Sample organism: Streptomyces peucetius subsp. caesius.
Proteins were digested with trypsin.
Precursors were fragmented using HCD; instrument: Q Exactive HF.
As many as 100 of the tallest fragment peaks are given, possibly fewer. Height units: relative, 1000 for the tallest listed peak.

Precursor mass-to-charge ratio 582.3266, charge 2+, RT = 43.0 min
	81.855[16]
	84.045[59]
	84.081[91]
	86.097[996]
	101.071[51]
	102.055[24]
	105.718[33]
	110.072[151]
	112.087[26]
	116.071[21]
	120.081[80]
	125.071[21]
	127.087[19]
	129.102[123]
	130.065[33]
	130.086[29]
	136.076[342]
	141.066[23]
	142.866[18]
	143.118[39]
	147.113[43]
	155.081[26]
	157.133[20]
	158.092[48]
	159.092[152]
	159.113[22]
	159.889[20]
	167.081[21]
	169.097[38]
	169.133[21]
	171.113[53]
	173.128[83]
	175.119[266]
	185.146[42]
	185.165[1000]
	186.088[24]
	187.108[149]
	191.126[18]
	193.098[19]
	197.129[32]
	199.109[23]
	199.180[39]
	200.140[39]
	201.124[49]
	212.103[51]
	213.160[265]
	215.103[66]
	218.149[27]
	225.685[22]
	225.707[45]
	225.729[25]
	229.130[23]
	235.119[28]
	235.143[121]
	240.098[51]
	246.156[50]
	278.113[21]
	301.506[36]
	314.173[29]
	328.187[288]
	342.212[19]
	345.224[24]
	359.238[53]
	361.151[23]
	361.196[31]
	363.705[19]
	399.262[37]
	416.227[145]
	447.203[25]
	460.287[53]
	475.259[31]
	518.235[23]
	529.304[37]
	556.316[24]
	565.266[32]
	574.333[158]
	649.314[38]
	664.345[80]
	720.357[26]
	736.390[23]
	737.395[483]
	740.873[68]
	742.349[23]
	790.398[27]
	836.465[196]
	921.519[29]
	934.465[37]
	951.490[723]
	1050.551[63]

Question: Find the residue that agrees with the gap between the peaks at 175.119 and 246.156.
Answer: gap=71.037; residue=alanine (A); residue mass=71.037

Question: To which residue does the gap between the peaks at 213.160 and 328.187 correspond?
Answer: A gap of 115.027 fits aspartate (D), residue mass 115.027.

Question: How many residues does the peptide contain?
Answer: Its length is 10 residues.

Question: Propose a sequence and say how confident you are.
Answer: LVDVYNTLAR (99%)

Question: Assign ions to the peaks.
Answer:
185.17  a2
86.10  immonium L/I
951.49  y8
737.40  y6
136.08  immonium Y
328.19  b3
175.12  y1
213.16  b2
836.47  y7
574.33  y5
187.11  internal VD-CO
215.10  internal VD
1050.55  y9
460.29  y4
359.24  y3
246.16  y2
158.09  y1-NH3
934.47  y8-NH3
314.17  internal VDV
112.09  immonium R-NH3
556.32  y5-H2O
229.13  y2-NH3
278.11  internal YN
342.21  y3-NH3

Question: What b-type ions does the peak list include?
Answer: b2 and b3.

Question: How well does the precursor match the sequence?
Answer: That is an error of +3.5 ppm, since the calculated m/z is 582.3246.

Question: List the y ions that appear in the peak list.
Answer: y1, y2, y3, y4, y5, y6, y7, y8 and y9.

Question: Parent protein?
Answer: FAD-binding oxidoreductase (OGH68_17030, A0ABY6I7X7), residues 157 to 166.